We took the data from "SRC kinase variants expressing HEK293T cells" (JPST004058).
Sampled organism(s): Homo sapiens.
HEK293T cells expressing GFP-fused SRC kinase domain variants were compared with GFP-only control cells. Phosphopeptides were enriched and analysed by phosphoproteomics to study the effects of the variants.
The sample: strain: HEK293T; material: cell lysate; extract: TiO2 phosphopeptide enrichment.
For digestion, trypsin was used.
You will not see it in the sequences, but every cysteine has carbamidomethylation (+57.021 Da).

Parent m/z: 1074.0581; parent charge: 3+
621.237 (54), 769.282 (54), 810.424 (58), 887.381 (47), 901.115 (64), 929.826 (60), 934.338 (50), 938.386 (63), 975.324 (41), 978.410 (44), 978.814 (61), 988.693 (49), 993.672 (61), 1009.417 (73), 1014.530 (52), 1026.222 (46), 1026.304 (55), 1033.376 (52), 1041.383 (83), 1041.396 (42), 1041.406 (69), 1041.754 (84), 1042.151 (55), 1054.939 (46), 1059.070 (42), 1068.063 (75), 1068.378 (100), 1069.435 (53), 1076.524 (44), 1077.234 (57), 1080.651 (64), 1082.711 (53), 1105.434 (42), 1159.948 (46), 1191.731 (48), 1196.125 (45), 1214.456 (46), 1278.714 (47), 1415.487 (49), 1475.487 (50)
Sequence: unassigned
Neutral mass: 3219.152 Da